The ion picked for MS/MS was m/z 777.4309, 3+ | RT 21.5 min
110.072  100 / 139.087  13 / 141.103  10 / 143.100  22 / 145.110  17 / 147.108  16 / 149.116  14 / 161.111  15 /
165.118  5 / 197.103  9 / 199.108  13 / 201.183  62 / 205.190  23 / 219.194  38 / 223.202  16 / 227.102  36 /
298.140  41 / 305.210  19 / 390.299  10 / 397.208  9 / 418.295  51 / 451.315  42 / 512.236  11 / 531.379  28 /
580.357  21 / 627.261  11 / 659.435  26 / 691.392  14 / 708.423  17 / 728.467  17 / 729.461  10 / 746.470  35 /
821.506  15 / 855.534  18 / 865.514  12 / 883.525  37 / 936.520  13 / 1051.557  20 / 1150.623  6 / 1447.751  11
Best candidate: (+304.21)-LIQSHPEAVDDIQEK(+304.21) - 99%
PTMs: an iTRAQ 8-plex tag on the N-terminus and an iTRAQ 8-plex tag on K15
Calculated monoisotopic mass: 2329.2739 Da
Protein's organism: Acanthochromis polyacanthus
Observed mass: 2329.271 Da
Order taken from the database: P6-A8
Peak assignments: 451.315 y(1) | 580.357 y(2) | 708.423 y(3) | 821.506 y(4) | 936.520 y(5) | 1051.557 y(6) | 1150.623 y(7) | 1447.751 y(10) | 418.295 b(1) | 531.379 b(2) | 659.435 b(3) | 746.470 b(4) | 883.525 b(5) | 691.392 y(3)-NH3 | 728.467 b(4)-H2O | 865.514 b(5)-H2O | 390.299 a(1) | 855.534 a(5) | 199.108 internal-PE-CO | 227.102 internal-PE | 298.140 internal-PEA | 397.208 internal-PEAV | 512.236 internal-PEAVD | 627.261 internal-PEAVDD | 110.072 H immonium | 305.210 intact tag

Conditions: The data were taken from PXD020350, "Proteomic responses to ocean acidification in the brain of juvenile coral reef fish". Sample species: Acanthochromis polyacanthus. Conditions of this sample: material: whole brain; time: juvenile, 5 weeks old; extract: protein, tryptic peptides, SCX fractionated; mixed channels: control and elevated CO2 (short-term, long-term, inter-generational) for sensitive and tolerant parental phenotypes. The digestion used trypsin. Spectra were acquired on Q Exactive HF.